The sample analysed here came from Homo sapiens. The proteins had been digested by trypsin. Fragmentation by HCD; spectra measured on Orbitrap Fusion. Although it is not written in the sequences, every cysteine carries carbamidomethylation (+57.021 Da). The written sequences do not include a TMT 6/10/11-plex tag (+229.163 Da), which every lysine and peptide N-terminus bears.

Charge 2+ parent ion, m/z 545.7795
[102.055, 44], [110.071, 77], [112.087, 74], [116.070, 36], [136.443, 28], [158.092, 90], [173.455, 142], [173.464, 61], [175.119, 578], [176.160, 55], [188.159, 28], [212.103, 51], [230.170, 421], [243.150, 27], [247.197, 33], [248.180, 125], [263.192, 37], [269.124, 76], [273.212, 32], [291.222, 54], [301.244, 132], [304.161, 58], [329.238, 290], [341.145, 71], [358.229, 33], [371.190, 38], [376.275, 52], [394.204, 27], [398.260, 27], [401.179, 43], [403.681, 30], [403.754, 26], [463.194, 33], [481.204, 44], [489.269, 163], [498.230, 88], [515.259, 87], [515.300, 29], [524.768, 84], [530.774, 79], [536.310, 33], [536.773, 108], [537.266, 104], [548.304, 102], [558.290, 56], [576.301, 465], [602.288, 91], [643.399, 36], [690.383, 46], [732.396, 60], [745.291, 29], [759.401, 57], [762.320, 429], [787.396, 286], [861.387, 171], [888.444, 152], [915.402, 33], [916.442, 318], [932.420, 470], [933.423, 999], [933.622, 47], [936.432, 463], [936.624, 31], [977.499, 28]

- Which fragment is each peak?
  imm. E at 102.055; imm. R-NH3 at 112.087; y1-NH3 at 158.092; y1 at 175.119; int. PN at 212.103; intact tag at 230.170; a1 at 301.244; y2 at 304.161; b1 at 329.238; int. PNE at 341.145; y3-NH3 at 401.179; b2 at 489.269; y4-NH3 at 498.230; y4 at 515.259; precursor-H2O^2+ at 536.773; precursor-NH3^2+ at 537.266; a3 at 548.304; b3-H2O at 558.290; b3 at 576.301; y5 at 602.288; y6-NH3 at 745.291; a5 at 759.401; y6 at 762.320; b5 at 787.396; a6 at 888.444; b6 at 916.442

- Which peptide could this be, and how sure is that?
  VCSPNER, 95%

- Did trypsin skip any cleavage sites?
  No.